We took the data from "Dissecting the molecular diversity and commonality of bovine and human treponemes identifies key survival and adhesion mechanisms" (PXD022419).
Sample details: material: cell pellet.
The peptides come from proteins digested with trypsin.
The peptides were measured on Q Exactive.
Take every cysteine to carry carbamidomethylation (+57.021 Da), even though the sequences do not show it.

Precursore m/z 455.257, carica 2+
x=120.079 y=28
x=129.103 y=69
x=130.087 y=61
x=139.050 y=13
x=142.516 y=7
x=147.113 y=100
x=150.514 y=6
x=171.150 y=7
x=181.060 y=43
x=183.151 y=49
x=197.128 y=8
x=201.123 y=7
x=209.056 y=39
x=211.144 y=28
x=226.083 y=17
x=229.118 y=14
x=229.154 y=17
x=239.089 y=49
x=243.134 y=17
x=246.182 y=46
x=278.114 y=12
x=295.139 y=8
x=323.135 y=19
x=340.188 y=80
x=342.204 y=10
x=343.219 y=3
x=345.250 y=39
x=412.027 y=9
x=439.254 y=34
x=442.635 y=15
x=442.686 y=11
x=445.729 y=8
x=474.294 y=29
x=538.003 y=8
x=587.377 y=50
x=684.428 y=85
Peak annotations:
m/z 147.113: y1
m/z 246.182: y2
m/z 345.250: y3
m/z 474.294: y4
m/z 587.377: y5
m/z 684.428: y6
m/z 226.083: b2
m/z 323.135: b3
m/z 129.103: y1-H2O
m/z 130.087: y1-NH3
m/z 229.154: y2-NH3
m/z 209.056: b2-NH3
m/z 295.139: a3
m/z 183.151: int(PL-CO)
m/z 201.123: int(EV-CO)
m/z 211.144: int(PL)
m/z 229.118: int(EV)
m/z 243.134: int(LE)
m/z 340.188: int(PLE)
m/z 342.204: int(LEV)
m/z 439.254: int(PLEV)
Ranked matches:
1. (pyro)-QNPLEVVK	0.99
Theoretical neutral mass: 908.4967 Da
Share of listed intensity explained: 78%
Cleavages seen: 6 of 7
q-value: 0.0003
Order not shown by the fragments: Q1-N2